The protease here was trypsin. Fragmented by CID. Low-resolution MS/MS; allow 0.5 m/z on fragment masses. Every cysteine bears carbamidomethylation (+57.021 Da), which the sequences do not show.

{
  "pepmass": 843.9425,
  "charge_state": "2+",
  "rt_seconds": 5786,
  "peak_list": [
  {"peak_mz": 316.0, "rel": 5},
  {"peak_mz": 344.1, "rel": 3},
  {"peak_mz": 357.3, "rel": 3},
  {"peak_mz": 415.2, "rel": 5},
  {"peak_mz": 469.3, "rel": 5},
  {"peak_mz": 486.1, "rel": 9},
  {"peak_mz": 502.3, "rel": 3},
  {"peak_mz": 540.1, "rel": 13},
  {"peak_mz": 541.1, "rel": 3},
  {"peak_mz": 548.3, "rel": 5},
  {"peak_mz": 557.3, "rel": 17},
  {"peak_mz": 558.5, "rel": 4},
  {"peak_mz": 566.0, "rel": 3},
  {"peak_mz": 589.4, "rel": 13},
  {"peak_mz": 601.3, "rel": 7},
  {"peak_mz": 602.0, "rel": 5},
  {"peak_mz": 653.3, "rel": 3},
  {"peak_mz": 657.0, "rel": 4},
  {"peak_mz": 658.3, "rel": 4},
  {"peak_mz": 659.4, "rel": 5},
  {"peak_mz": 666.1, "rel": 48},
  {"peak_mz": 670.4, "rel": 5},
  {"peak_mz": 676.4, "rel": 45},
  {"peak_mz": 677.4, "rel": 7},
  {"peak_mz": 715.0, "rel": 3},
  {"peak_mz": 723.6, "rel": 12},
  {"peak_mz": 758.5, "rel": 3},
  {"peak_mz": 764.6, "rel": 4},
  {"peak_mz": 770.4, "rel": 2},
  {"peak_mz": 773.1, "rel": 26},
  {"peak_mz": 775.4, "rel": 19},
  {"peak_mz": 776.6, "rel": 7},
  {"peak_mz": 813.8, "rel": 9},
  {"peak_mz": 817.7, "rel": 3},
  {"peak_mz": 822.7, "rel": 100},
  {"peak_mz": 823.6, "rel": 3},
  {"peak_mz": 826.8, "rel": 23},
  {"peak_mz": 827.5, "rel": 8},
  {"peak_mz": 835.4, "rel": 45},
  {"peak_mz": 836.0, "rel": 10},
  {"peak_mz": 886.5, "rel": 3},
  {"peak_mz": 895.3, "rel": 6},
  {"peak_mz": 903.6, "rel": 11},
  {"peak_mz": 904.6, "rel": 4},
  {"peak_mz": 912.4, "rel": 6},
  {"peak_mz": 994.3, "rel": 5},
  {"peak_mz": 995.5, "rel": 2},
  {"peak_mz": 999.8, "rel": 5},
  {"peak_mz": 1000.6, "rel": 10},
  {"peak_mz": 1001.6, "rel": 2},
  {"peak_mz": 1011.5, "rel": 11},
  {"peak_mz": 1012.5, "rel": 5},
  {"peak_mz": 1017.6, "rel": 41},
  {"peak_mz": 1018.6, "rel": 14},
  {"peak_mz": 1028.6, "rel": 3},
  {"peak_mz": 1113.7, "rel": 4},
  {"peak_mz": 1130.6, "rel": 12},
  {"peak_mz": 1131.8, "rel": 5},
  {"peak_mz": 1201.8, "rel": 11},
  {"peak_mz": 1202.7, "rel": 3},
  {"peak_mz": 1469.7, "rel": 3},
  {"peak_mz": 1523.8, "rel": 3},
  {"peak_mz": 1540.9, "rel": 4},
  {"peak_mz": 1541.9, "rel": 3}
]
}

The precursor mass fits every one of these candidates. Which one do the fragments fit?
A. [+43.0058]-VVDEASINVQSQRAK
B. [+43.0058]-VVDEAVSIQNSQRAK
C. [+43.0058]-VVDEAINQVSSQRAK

C fits best. b and y ions with a match: 15 for A, 15 for B and 22 for C.

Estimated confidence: 85%
Ions assigned: 469.3 (b4-NH3), 486.1 (b4), 502.3 (y4), 557.3 (b5), 558.5 (b5 isotope), 566.0 (y10++), 589.4 (y5), 601.3 (y11++), 653.3 (b6-NH3), 658.3 (y6-H2O), 659.4 (y6-NH3), 666.1 (y12++), 670.4 (b6), 676.4 (y6), 677.4 (y6 isotope), 723.6 (y13++), 758.5 (y7-NH3), 773.1 (y14++), 775.4 (y7), 776.6 (y7 isotope), 835.4 (precursor-H2O++), 886.5 (y8-NH3), 903.6 (y8), 904.6 (y8 isotope), 912.4 (b8), 1000.6 (y9-NH3), 1001.6 (y9-NH3 isotope), 1011.5 (b9), 1012.5 (b9 isotope), 1017.6 (y9), 1018.6 (y9 isotope), 1113.7 (y10-NH3), 1130.6 (y10), 1131.8 (y10 isotope), 1201.8 (y11), 1202.7 (y11 isotope), 1469.7 (b13), 1523.8 (b14-NH3), 1540.9 (b14), 1541.9 (b14 isotope)